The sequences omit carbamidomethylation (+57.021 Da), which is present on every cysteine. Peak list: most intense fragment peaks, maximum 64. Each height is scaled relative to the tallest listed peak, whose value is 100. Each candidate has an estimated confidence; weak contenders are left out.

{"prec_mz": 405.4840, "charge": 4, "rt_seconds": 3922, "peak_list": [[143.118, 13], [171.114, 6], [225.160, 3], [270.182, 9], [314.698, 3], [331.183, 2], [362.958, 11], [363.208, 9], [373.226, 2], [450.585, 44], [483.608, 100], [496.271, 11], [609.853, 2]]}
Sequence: GLVMVKPGSIQPHQK
Confidence: fairly high
Mods: none
Explained intensity: 98%
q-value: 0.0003
Taxon: Mus musculus
Measured neutral mass: 1617.907 Da
Order taken from the database: G1-L2, V5-K6, P7-K15
Matched peaks: 143.118: a2, 171.114: b2, 270.182: b3, 314.698: b6(2+), 331.183: y9(3+), 362.958: y13(4+), 363.208: y13(4+)+i, 450.585: y12(3+), 483.608: y13(3+), 496.271: y9(2+), 609.853: y11(2+)

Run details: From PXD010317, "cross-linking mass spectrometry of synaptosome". The sample material stems from Mus musculus. Cross-linking mass spectrometry with the MS-cleavable cross-linker DSSO was used to map protein-protein interactions and complex architecture in synaptosome and microsome fractions from mouse hippocampus and cerebellum. Each preparation was fractionated by strong cation exchange and the later, higher-charged fractions were analysed by LC-MS. Sample details: run type: fraction series; strain: C57BL/6; material: cerebellum; extract: synaptosome fraction; treatment: DSSO cross-linking; fraction: SCX fraction 19. The protease used was trypsin. Instrument: LTQ Orbitrap Elite (fragmentation by CID).